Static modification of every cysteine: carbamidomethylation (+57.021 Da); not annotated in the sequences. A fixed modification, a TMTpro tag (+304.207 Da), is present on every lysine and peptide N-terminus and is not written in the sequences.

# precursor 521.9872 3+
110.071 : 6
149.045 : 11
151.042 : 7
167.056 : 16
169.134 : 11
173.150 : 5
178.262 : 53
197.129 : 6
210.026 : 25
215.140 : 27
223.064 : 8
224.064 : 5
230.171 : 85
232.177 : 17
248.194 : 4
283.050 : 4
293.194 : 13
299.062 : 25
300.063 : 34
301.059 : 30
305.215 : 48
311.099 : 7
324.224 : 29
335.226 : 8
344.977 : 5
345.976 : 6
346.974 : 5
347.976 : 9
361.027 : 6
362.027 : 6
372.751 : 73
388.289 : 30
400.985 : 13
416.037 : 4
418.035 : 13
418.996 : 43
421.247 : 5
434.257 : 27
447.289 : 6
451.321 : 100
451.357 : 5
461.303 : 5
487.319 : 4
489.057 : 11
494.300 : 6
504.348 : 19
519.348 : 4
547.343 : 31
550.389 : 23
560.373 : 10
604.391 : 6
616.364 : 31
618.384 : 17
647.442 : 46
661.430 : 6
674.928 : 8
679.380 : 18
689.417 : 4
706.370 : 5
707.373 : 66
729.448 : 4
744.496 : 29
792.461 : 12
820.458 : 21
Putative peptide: ELCLPPVK - confident, 99%
Mods: only the fixed ones | Elemental formula: C59[13C]14H124N12[15N]4O18S | Error: +3.0 ppm | From protein: Iron-sulfur cluster assembly enzyme ISCU (Iscu, Q9D7P6) | Organism: Mus musculus | Observed mass: 1562.940 Da
Assigned peaks: y1 at 451.32, y4^2+ at 372.75, b3 at 707.37, whole tag at 305.22, y3 at 647.44, b2 at 547.34, y4 at 744.50, y3^2+ at 324.22, b1 at 434.26, y2 at 550.39, b4 at 820.46, a3 at 679.38, a4 at 792.46, a2 at 519.35

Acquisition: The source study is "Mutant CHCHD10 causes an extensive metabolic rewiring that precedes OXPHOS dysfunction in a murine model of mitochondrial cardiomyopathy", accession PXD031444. The sample originates from Mus musculus. Sample details: material: heart. Protein cleavage by trypsin. Run on Orbitrap Fusion Lumos, fragmented with HCD.